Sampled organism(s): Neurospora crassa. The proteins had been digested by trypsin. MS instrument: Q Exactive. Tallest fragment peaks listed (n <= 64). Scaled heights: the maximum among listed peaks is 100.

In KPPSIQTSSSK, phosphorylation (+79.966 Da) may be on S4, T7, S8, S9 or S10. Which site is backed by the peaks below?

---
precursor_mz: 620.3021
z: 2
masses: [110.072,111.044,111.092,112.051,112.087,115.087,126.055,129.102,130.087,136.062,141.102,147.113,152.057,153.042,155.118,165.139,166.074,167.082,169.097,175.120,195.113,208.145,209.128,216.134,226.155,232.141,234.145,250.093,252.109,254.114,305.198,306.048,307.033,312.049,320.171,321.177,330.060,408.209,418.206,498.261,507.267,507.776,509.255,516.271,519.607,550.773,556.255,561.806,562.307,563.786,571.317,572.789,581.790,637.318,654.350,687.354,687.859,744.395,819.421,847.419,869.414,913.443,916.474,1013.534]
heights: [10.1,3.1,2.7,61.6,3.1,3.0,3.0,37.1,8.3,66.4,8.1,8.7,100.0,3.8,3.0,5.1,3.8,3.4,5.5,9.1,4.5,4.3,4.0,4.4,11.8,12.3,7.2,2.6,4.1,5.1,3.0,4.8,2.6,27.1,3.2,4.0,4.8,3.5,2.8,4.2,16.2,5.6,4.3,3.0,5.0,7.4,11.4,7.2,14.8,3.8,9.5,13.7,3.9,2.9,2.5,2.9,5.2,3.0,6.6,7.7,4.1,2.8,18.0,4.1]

With the modification at S4, the peptide reads KPPS(ph)IQTSSSK. Fits S4, not T7: y5 at 509.255 and y6 at 637.318. The signal assigned to y4 at 408.209, y5 at 509.255 and y6 at 637.318 is compatible with S4 and not with S8. S4 fits y3 at 321.177, y4 at 408.209 and y5 at 509.255; the alternative, S9, fails to.

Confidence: 0.99
Matched peaks: 129.10 is y1-H2O, 130.09 is y1-NH3, 147.11 is y1, 208.15 is b2-H2O, 209.13 is b2-NH3, 216.13 is y2-H2O, 226.16 is b2, 234.15 is y2, 305.20 is b3-H2O, 321.18 is y3, 408.21 is y4, 498.26 is b10-H3PO4++, 507.27 is y10-H3PO4++, 509.26 is y5, 556.26 is y10++, 571.32 is parent-H3PO4++, 637.32 is y6, 819.42 is y8-H3PO4, 916.47 is y9-H3PO4, 1013.53 is y10-H3PO4